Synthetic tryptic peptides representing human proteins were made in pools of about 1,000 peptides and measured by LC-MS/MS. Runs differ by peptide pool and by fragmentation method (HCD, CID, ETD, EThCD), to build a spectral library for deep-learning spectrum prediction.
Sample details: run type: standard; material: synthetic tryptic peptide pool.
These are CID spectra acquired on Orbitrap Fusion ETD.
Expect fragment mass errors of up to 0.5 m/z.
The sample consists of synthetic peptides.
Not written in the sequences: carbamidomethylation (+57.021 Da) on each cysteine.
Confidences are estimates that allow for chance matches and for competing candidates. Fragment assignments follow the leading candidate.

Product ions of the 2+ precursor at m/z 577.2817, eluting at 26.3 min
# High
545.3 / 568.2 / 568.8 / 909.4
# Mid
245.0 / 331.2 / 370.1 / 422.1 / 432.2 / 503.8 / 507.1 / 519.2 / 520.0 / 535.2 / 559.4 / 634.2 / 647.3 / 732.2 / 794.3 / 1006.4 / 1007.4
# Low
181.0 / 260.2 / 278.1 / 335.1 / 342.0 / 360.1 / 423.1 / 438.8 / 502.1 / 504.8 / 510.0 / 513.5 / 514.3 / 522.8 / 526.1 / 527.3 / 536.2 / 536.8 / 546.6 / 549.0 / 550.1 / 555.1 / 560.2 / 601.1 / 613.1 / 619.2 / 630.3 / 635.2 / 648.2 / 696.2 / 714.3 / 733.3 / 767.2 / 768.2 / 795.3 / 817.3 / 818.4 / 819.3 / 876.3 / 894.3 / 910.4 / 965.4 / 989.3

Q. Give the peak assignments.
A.
245.0  b2
331.2  y3
342.0  b3-18
360.1  b3
432.2  y4
502.1  y5-17
507.1  b4
519.2  y5
520.0  y5+i
568.2  prec-18^2
630.3  y6-17
635.2  b5
647.3  y6
648.2  y6+i
794.3  y7
894.3  b8
909.4  y8
910.4  y8+i
1006.4  y9
1007.4  b9

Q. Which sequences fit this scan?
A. M[Oxidation]PDFQSTALK (0.99)